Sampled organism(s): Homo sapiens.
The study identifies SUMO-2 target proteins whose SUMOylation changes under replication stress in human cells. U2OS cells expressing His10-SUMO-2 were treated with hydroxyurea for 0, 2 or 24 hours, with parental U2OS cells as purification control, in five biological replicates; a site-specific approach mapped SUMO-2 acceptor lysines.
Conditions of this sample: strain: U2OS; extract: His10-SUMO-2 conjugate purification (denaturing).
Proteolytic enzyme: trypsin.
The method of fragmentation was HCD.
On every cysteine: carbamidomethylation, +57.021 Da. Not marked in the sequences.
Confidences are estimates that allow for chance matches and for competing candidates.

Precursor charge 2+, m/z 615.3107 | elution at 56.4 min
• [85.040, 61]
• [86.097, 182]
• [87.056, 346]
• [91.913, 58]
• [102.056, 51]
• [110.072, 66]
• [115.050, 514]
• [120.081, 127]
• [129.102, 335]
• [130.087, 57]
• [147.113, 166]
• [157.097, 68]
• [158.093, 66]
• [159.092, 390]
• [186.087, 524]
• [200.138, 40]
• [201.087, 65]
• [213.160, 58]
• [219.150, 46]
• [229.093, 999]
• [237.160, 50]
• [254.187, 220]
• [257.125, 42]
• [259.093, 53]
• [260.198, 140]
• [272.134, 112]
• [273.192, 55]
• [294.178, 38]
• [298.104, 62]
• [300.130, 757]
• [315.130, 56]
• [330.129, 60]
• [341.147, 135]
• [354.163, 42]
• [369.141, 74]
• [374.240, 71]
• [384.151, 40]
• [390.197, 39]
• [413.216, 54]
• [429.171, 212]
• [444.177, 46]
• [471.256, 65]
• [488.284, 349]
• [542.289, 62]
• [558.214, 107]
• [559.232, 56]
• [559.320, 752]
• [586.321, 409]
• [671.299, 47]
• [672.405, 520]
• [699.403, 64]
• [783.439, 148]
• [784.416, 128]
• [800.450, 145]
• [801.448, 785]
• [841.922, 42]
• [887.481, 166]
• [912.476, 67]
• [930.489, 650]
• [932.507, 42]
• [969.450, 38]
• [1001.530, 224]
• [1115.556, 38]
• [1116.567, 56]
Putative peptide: [+43.0058]-ANAEELANNLK (high)
Molecular formula: C50H84N16O20
Calculated monoisotopic mass: 1228.6048 Da
Precursor mass error: +1.7 ppm
Bonds covered: 10 of 10
Protein match: ATP-dependent RNA helicase DDX42 (DDX42, Q86XP3)
Residues: 509-519
Neutral mass: 1228.607 Da
Order not fixed by the main ion series: none
Matched peaks: {"b2": 229.093, "y7": 801.448, "b3": 300.130, "y5": 559.320, "y8": 930.489, "internal-NA": 186.087, "y6": 672.405, "b1": 115.050, "y4": 488.284, "a1": 87.056, "y1-H2O": 129.102, "y9": 1001.530, "b4": 429.171, "imm(L/I)": 86.097, "y1": 147.113, "y7-H2O": 783.439, "y2": 260.198, "y7-NH3": 784.416, "a3": 272.134, "b5": 558.214, "y3": 374.240, "y8-H2O": 912.476, "internal-NA-CO": 158.093, "y4-NH3": 471.256, "internal-AE": 201.087, "y5-NH3": 542.289, "internal-AEE": 330.129, "y1-NH3": 130.087, "internal-NAE": 315.130, "internal-LANN": 413.216, "internal-EE": 259.093, "imm(E)": 102.056, "b6": 671.299, "internal-NAEE": 444.177}
Probably mixed in: GVWSTLPVNEK (2+, m/z 615.33): b2 157.097, y3 390.197, y5 586.321, y6 699.403, y7 800.450, y8 887.481